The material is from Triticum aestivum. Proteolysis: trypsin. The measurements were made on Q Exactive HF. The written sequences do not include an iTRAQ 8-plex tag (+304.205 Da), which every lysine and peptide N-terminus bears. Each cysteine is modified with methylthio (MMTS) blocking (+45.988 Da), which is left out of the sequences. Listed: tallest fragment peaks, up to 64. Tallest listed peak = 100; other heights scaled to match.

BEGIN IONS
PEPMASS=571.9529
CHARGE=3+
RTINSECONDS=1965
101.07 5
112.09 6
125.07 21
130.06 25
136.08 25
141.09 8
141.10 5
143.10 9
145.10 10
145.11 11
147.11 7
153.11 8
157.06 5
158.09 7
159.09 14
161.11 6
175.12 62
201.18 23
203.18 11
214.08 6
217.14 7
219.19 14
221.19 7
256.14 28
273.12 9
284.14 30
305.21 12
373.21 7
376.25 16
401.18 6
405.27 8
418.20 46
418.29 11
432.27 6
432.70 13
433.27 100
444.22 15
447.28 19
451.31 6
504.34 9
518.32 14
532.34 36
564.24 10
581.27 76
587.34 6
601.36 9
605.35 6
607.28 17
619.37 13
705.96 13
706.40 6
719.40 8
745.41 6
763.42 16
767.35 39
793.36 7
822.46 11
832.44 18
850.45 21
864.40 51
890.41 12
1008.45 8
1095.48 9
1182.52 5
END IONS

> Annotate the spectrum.
175.12 = y1 | 418.20 = y4 | 581.27 = y5 | 767.35 = y6 | 864.40 = y7 | 432.70 = y7++ | 1008.45 = y9 | 1095.48 = y10 | 1182.52 = y11 | 433.27 = b1 | 532.34 = b2 | 619.37 = b3 | 706.40 = b4 | 763.42 = b5 | 850.45 = b6 | 158.09 = y1-NH3 | 273.12 = y2-NH3 | 401.18 = y4-NH3 | 564.24 = y5-NH3 | 601.36 = b3-H2O | 745.41 = b5-H2O | 832.44 = b6-H2O | 405.27 = a1 | 504.34 = a2 | 822.46 = a6 | 256.14 = int. PW-CO | 284.14 = int. PW | 101.07 = immonium Q | 112.09 = immonium R-NH3 | 136.08 = immonium Y | 159.09 = immonium W | 305.21 = cleaved tag

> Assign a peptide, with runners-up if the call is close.
QVSSGSPWYGADR
Confidence: 0.99